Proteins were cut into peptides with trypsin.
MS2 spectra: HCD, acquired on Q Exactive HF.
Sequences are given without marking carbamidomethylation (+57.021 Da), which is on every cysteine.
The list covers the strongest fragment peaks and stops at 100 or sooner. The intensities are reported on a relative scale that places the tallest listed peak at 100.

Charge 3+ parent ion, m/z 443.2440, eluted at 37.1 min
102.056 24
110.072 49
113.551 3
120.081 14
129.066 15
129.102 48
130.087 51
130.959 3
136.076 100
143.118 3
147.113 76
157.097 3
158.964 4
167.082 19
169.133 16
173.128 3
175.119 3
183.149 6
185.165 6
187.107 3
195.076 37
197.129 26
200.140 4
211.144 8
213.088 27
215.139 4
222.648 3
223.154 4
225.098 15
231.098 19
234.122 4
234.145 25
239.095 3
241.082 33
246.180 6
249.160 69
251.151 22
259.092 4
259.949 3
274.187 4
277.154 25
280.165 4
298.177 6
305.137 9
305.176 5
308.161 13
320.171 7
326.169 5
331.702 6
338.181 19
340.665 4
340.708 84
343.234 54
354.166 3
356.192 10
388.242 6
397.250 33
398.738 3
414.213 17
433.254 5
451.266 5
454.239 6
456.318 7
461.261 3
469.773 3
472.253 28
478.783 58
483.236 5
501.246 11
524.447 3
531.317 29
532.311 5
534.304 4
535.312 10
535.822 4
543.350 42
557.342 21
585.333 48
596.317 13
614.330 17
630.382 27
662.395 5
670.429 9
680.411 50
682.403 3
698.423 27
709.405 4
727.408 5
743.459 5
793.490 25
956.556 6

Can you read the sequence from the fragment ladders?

The precursor sits at m/z 443.2440 with charge 3+, so the neutral mass is 1326.710 Da.

y series, reading in from the C-terminus, initial value water plus a proton (19.018):
y1 147.113: +128.095 = K
y2 246.180: +99.067 = V
y3 343.234: +97.054 = P
y4 456.318: +113.084 = L/I
y5 543.350: +87.032 = S
y6 680.411: +137.061 = H
y7 793.490: +113.079 = L/I
y8 956.556: +163.066 = Y
Gap from the last y ion to MH+: 371.16 = a gap that this step does not resolve

So far the sequence reads [gap 371.16]YLHSLPVK, with masses in place of the unread parts. Each L may be isoleucine.

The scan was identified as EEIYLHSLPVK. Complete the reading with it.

The gap of 371.16 is EEI, calculated 371.169.
Its calculated mass is 1326.718 Da, and the precursor gives 1326.710.

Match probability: 99%
Labelled peaks:
136.08,Y immonium
340.71,y6(2+)
147.11,y1
249.16,int IY-CO
478.78,y8(2+)
343.23,y3
130.09,y1-NH3
680.41,y6
110.07,H immonium
129.10,y1-H2O
543.35,y5
397.25,y7(2+)
241.08,b2-H2O
197.13,int PV
793.49,y7
277.15,int IY
102.06,a1
251.15,int LH
231.10,a2
338.18,int LHS
414.21,int YLH
169.13,int PV-CO
225.10,int HS
501.25,int YLHS
211.14,int LP
320.17,int LHS-H2O
456.32,y4
183.15,int LP-CO
298.18,int SLP
956.56,y8
246.18,y2
331.70,y6-H2O(2+)
388.24,y7-H2O(2+)
451.27,int LHSL
662.40,y6-H2O
223.15,int LH-CO
259.09,b2
280.17,int SLP-H2O
354.17,b3-H2O
469.77,y8-H2O(2+)